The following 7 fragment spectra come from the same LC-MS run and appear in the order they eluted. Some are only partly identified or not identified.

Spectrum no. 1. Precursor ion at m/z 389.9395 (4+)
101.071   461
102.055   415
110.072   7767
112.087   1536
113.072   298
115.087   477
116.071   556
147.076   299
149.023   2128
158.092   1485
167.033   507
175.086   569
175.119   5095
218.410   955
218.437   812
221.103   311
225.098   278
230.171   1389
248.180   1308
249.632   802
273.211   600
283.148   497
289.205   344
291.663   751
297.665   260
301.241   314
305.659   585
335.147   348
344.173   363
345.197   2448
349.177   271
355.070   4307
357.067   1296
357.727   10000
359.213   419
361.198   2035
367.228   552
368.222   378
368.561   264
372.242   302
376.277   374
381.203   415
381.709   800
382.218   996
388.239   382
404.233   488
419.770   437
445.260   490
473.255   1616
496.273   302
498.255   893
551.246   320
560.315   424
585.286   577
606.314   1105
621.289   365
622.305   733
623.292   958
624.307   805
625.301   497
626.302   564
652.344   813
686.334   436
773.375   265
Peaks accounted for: 175.119 is y1 +R, 361.198 is y2 +W, 498.255 is y3 +H, 249.632 is y3^2+, 585.286 is y4 +S, 686.334 is y5 +T, 773.375 is y6 +S, 345.197 is b1 +[+229.1629]-N[+0.9840], 473.255 is b2 +Q, 305.659 is b3^2+ +H, 349.177 is b4^2+ +S, 158.092 is y1-NH3, 344.173 is y2-NH3, 445.260 is a2, 101.071 is imm(Q), 110.072 is imm(H), 112.087 is imm(R-NH3), 230.171 is cleaved tag
Potential peptides:
1. [+229.1629]-N[+0.9840]QHSSSTSHWR: confident, 98%
Protein: Endoplasmic reticulum aminopeptidase 1 (Erap1, Q9JJ22)
Protein's organism: Rattus norvegicus
Neutral mass: 1555.729 Da

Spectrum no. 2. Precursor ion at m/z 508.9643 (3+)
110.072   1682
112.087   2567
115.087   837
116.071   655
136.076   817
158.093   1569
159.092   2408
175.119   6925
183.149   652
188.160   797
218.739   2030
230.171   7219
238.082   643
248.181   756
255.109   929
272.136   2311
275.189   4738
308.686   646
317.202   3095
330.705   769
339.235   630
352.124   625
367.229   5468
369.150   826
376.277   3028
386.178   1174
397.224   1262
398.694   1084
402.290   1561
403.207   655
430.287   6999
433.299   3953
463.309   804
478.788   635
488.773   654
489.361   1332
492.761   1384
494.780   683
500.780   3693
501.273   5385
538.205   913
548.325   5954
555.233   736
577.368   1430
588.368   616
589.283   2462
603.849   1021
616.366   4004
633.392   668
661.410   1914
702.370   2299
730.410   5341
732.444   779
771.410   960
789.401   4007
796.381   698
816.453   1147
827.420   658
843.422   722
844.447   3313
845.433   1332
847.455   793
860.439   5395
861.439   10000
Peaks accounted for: 376.277 is y1 +K[+229.1629], 433.299 is y2 +G, 548.325 is y3 +D, 661.410 is y4 +I, 732.444 is y5 +A, 367.229 is b1 +[+229.1629]-H, 577.368 is b3 +PI, 397.224 is b5^2+ +TN[+0.9840], 330.705 is b4-H2O^2+, 847.455 is b6-NH3, 339.235 is a1, 110.072 is imm(H), 230.171 is cleaved tag
Potential peptides:
1. [+229.1629]-HPITN[+0.9840]AIDGK[+229.1629]: probable, 95%
Neutral mass: 1523.871 Da

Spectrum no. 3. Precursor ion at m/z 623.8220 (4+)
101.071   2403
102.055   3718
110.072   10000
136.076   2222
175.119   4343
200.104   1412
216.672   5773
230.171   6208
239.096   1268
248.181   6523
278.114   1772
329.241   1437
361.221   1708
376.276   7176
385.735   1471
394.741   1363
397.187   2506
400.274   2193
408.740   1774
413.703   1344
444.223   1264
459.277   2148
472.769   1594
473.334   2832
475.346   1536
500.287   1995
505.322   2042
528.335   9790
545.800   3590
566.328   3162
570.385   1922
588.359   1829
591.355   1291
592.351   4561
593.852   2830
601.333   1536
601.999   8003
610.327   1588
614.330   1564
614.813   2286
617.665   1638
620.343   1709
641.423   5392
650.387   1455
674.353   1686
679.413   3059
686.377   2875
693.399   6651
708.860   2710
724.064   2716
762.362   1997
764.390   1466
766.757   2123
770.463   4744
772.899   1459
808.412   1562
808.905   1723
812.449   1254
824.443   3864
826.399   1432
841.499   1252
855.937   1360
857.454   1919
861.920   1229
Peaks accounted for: none
Potential peptides: no reliable match
Neutral mass: 2491.259 Da

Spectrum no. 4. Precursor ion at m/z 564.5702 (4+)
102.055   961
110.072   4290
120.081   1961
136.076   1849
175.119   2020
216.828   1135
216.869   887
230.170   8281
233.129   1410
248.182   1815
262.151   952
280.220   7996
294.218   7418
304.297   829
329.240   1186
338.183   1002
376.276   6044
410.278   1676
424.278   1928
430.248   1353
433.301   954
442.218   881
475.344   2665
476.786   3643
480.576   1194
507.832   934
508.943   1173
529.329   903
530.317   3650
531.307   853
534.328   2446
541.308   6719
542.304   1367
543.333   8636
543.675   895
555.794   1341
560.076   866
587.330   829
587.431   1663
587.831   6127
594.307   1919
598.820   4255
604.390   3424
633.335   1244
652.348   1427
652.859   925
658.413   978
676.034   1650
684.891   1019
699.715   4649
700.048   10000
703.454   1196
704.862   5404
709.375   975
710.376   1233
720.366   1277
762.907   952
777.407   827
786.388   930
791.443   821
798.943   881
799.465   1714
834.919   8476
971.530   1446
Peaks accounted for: none
Potential peptides: not identified
Neutral mass: 2254.252 Da

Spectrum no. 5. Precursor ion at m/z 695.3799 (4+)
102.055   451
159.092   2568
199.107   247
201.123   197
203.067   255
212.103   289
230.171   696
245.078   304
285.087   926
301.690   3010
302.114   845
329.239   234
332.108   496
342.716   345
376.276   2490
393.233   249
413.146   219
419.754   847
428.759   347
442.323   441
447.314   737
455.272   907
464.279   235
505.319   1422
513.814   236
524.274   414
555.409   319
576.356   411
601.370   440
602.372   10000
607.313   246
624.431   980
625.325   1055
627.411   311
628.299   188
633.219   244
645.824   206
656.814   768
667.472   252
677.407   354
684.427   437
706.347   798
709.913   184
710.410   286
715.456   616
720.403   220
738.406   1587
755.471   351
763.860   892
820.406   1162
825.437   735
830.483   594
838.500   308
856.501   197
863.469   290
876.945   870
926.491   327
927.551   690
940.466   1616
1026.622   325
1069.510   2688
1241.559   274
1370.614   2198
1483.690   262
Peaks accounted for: 376.276 is y1 +K[+229.1629], 447.314 is y2 +A, 576.356 is y3 +E, 677.407 is y4 +T, 863.469 is y6 +GE, 656.814 is y10^2+, 706.347 is y11^2+ +V, 763.860 is y12^2+ +D, 820.406 is y13^2+ +L, 876.945 is y14^2+ +L, 926.491 is y15^2+ +V, 442.323 is b2 +[+229.1629]-LV, 627.411 is b4 +GQ, 684.427 is b5 +G, 755.471 is b6 +A, 856.501 is b7 +T, 927.551 is b8 +A, 1026.622 is b9 +V, 838.500 is b7-H2O, 102.055 is imm(E), 230.171 is cleaved tag
Potential peptides:
1. [+229.1629]-LVGQGATAVLLDVPNSEGETEAK[+229.1629] with a sodium ion in place of a proton (+21.982 Da) (unlocalised): probable, 90%
Protein: 3-hydroxyacyl-CoA dehydrogenase type-2 (Hsd17b10, O70351)
Protein's organism: Rattus norvegicus
Neutral mass: 2777.490 Da

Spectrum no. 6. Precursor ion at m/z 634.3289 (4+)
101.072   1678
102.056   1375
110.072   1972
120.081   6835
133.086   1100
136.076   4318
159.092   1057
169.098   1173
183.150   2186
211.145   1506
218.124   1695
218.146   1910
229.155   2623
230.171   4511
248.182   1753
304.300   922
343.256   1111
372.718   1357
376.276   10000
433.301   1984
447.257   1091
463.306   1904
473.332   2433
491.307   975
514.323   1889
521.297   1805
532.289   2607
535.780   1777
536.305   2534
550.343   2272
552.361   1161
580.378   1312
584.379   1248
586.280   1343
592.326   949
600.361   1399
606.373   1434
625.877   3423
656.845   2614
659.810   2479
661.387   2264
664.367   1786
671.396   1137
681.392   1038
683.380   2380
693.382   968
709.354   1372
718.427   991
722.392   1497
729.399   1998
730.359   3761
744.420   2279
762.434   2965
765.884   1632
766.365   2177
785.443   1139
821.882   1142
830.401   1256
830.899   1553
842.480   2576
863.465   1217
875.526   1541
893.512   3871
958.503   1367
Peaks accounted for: 376.276 is y1 +K[+229.1629], 463.306 is y2 +S, 550.343 is y3 +S, 722.392 is y5 +GD, 586.280 is y9^2+, 659.810 is y10^2+ +F, 709.354 is y11^2+ +V, 766.365 is y12^2+ +N, 830.401 is y13^2+ +Q, 343.256 is b1 +[+229.1629]-I, 514.323 is b3 +GN, 661.387 is b4 +F, 762.434 is b5 +T, 875.526 is b6 +I, 821.882 is y13-NH3^2+, 744.420 is b5-H2O, 101.072 is imm(Q), 120.081 is imm(F), 230.171 is cleaved tag, 830.899 is y13^2+ M+1
Potential peptides:
1. [+229.1629]-IGNFTIQNVFPQSDGDSSK[+229.1629] with a sodium ion in place of a proton (+21.982 Da); the site is not settled: probable, 90%
Protein: Heat shock 70 kDa protein 4L (Hspa4l, F7F2F3)
Protein's organism: Rattus norvegicus
Neutral mass: 2533.286 Da

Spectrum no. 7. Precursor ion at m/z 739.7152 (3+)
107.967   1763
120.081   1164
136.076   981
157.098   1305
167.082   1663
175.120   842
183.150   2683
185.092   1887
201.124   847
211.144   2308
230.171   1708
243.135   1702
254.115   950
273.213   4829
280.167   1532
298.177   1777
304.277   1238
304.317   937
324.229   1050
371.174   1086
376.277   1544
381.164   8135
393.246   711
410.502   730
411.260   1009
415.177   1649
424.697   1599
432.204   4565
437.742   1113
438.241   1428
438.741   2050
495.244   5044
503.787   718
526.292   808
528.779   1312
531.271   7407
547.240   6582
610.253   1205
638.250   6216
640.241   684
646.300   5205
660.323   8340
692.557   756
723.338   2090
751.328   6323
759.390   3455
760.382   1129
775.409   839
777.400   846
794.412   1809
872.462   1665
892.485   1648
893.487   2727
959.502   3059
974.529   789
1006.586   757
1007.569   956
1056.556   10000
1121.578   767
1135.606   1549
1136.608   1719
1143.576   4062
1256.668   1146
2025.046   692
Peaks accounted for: 175.120 is y1 +R, 432.204 is y3 +PC[+57.0215], 531.271 is y4 +V, 646.300 is y5 +D, 759.390 is y6 +L, 872.462 is y7 +L, 959.502 is y8 +S, 1056.556 is y9 +P, 528.779 is y9^2+, 1143.576 is y10 +S, 1256.668 is y11 +L, 381.164 is b1 +[+229.1629]-C[+47.9847], 638.250 is b3 +PC[+57.0215], 751.328 is b4 +L, 415.177 is y3-NH3, 610.253 is a3, 723.338 is a4, 157.098 is internal-SP-CO, 167.082 is internal-SP-H2O, 183.150 is internal-LP-CO, 185.092 is internal-SP, 201.124 is internal-LS, 211.144 is internal-LP, 280.167 is internal-LSP-H2O, 298.177 is internal-LSP, 324.229 is internal-LPL, 371.174 is internal-PC[+57.0215]L, 411.260 is internal-PLLS, 526.292 is internal-PSLLD, 230.171 is cleaved tag
Potential peptides:
1. [+229.1629]-C[+47.9847]PC[+57.0215]LPLLSPSLLDVPC[+57.0215]R: probable, 90%
Protein: Glycogen debranching enzyme (Agl, A6HVA9)
Protein's organism: Rattus norvegicus
Neutral mass: 2216.124 Da

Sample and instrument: Sample origin: Rattus norvegicus. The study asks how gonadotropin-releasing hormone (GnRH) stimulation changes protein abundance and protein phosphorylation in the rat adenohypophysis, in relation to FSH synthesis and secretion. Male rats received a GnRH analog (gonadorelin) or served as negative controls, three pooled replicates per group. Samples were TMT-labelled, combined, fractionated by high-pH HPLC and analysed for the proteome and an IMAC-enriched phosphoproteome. Experimental condition: material: adenohypophysis; multiplexed conditions: negative control and GnRH (gonadorelin) treated. Protease for the digest: trypsin. Acquisition: HCD on Q Exactive HF.